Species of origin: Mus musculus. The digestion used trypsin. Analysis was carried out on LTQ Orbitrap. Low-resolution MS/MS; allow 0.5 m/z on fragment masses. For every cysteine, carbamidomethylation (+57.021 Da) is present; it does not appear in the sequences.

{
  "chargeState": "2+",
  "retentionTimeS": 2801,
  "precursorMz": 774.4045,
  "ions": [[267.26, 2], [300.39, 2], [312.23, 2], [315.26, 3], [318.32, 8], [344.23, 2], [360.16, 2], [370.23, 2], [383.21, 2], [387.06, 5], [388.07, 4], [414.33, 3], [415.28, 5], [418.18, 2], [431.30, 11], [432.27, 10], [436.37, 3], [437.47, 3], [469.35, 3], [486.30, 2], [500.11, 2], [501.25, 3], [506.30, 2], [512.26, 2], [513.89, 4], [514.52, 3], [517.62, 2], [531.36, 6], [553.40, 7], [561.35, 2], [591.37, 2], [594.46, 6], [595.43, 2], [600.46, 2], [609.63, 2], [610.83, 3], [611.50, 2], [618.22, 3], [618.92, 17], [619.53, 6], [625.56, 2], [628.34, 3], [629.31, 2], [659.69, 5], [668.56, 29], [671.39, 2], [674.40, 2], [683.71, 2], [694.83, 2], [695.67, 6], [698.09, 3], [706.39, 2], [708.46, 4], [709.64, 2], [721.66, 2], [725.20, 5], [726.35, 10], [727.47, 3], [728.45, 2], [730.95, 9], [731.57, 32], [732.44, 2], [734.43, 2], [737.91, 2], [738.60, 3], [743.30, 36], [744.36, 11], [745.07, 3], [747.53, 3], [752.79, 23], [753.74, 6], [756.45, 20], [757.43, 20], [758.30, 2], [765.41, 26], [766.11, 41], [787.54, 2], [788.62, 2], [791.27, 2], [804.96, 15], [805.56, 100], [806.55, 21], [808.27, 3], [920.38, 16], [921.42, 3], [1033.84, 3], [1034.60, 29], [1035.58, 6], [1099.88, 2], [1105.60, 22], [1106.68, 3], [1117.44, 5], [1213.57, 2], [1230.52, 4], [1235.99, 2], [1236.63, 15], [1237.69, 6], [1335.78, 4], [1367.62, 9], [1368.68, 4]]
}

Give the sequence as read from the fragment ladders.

For precursor m/z 774.4045 and charge 2+: neutral mass 1546.794 Da.

Series: y; read from: C-terminus; start: water plus a proton (19.018):
y2 318.32: +299.30 = a gap that could be L/I + W
y3 431.30: +112.98 = L/I
y4 594.46: +163.16 = Y
y5 708.46: +114.00 = N
y6 805.56: +97.10 = P
y7 920.38: +114.82 = D
y8 1034.60: +114.22 = N
y9 1105.60: +71.00 = A
y10 1236.63: +131.03 = M
y11 1335.78: +99.15 = V
Going from the last y ion to the whole peptide (MH+): 212.02 = a gap that could be D + P, or L/I + V

Reading the b ions from the N-terminus, with a proton (1.007) as the start:
b 312.23: +311.22 = a gap of unknown composition
b 514.52: +202.29 = a gap that could be A + M, or D + S, or T + T
b 628.34: +113.82 = N
b 743.30: +114.96 = D
b 1117.44: +374.14 = a gap of unknown composition
b 1230.52: +113.08 = L/I
b 1367.62: +137.10 = H
Step from the last b ion to MH+ less water: 162.17 = a gap of unknown composition

The steps fix <gap 212.02>VMANDPNYLH<gap 162.17>, where a mass stands for residues that they leave open. I and L are not distinguished.

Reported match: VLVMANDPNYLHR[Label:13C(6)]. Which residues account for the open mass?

- VL: calculated 212.152, observed 212.02
- R[Label:13C(6)]: calculated 162.121, observed 162.17
Its calculated mass is 1546.802 Da, and the precursor gives 1546.794.

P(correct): 0.99
Labelled peaks: y2 (318.32) | y3 (431.30) | y4 (594.46) | y5 (708.46) | y6 (805.56) | y7 (920.38) | y8 (1034.60) | y9 (1105.60) | y10 (1236.63) | y10++ (618.92) | y11 (1335.78) | y11++ (668.56) | b3 (312.23) | b5 (514.52) | b6 (628.34) | b7 (743.30) | b10 (1117.44) | b11 (1230.52) | b12 (1367.62) | y3-NH3 (414.33) | b7-NH3 (726.35) | a4 (415.28) | a5 (486.30) | precursor-H2O++ (765.41) | y4 iso1 (595.43) | b6 iso1 (629.31) | b7-NH3 iso1 (727.47) | b7 iso1 (744.36) | y6 iso1 (806.55) | y7 iso1 (921.42) | y8 iso1 (1035.58) | y9 iso1 (1106.68) | y10 iso1 (1237.69) | b12 iso1 (1368.68)